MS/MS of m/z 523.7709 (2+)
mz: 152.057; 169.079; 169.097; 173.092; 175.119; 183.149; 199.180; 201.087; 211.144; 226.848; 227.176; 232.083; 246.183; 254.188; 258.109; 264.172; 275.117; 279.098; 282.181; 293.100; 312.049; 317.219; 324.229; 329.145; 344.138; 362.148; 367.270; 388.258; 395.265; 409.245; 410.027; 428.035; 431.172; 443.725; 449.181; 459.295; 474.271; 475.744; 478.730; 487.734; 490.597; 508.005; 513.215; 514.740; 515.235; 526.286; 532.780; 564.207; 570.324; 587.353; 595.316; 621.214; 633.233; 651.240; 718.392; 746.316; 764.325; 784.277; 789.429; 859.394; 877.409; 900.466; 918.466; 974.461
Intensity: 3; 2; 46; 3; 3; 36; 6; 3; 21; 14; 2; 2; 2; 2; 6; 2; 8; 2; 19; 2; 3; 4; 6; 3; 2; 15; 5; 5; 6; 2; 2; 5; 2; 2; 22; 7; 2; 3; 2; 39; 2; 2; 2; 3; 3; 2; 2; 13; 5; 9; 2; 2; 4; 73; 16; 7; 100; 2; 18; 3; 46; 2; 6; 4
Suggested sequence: GAEAMQAAGLK
Estimated confidence: probable
Alternative assignments: none
Modifications: none
Molecular formula: C43H75N13O15S
Organism: Escherichia coli
Precursor neutral mass: 1045.527 Da
Matched peaks: {"y8": 789.429, "y7": 718.392, "y6": 587.353, "y5": 459.295, "b3": 258.109, "y9": 918.466, "y6-NH3": 570.324, "y4": 388.258, "y3": 317.219, "b4": 329.145, "y9-H2O": 900.466}

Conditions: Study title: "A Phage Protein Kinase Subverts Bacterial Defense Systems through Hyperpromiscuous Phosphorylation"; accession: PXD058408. Sample organism: Escherichia coli. The sample: material: cells. Protease: trypsin. Fragmentation technique: HCD.